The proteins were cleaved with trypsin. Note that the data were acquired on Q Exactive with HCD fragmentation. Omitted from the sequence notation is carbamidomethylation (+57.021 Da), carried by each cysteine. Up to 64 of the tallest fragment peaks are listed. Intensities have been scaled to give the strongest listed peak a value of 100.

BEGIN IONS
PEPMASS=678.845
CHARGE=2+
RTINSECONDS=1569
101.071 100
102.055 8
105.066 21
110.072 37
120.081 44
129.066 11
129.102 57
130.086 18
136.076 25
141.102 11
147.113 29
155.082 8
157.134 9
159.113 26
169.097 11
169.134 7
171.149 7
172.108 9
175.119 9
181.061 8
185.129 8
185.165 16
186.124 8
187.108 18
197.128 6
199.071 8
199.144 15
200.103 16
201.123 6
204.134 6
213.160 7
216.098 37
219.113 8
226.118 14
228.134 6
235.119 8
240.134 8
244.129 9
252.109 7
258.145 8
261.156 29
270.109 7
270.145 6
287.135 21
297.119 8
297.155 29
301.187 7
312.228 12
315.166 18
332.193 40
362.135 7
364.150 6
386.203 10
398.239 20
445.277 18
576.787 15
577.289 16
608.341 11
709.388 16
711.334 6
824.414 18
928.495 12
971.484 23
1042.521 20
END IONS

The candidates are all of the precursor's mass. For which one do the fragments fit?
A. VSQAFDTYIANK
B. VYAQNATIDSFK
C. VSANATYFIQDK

Which one? A, VSQAFDTYIANK. The counts of b and y ions that match are 12 for A, 1 for B and 3 for C.

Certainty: secure
Explained peaks:
mz,ion
101.071,imm Q
120.081,imm F
129.102,y1-H2O
130.086,y1-NH3
136.076,imm Y
147.113,y1
157.134,int(IA-CO)
159.113,a2
169.097,b2-H2O
172.108,int(QA-CO)
185.129,int(IA)
187.108,b2
200.103,int(QA)
216.098,int(SQ)
219.113,int(AF)
244.129,y2-NH3
261.156,y2
287.135,int(SQA)
297.155,b3-H2O
315.166,b3
332.193,y3
364.150,int(FDT)
386.203,b4
445.277,y4
576.787,y10-H2O++
577.289,y10-H2O++ iso1
608.341,y5
709.388,y6
824.414,y7
971.484,y8
1042.521,y9